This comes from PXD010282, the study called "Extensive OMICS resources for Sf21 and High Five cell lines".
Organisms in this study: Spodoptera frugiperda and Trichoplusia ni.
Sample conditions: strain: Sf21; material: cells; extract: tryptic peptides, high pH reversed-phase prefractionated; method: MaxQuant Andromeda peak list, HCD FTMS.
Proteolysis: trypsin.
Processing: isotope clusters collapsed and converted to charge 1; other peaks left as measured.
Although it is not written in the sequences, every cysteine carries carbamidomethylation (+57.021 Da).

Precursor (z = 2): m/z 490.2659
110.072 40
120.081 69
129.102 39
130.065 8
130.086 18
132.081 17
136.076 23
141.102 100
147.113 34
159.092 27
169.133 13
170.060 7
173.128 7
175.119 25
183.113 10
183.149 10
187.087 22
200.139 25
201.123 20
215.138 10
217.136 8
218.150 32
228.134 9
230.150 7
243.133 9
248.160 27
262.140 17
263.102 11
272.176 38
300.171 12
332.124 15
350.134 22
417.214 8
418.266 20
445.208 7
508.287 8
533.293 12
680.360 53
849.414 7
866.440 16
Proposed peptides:
1. LWFDSIAK (high)
PTMs: none | Theoretical neutral mass: 978.5175 Da | Mass error: -0.2 ppm | Share of listed intensity explained: 54% | Bonds covered: 6 of 7 | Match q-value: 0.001 | Precursor neutral mass: 978.517 Da | Order not fixed by the main ion series: S5-I6
Peak annotations:
110.072 40 unknown
120.081 69 imm F
129.102 39 y1-H2O
130.065 8 unknown
130.086 18 y1-NH3
132.081 17 unknown
136.076 23 unknown
141.102 100 unknown
147.113 34 y1
159.092 27 imm W
169.133 13 unknown
170.060 7 unknown
173.128 7 unknown
175.119 25 unknown
183.113 10 unknown
183.149 10 unknown
187.087 22 unknown
200.139 25 y2-H2O
201.123 20 y2-NH3
215.138 10 unknown
217.136 8 unknown
218.150 32 y2
228.134 9 unknown
230.150 7 unknown
243.133 9 unknown
248.160 27 unknown
262.140 17 unknown
263.102 11 internal FD
272.176 38 a2
300.171 12 b2
332.124 15 internal FDS-H2O
350.134 22 internal FDS
417.214 8 unknown
418.266 20 y4
445.208 7 unknown
508.287 8 unknown
533.293 12 y5
680.360 53 y6
849.414 7 y7-NH3
866.440 16 y7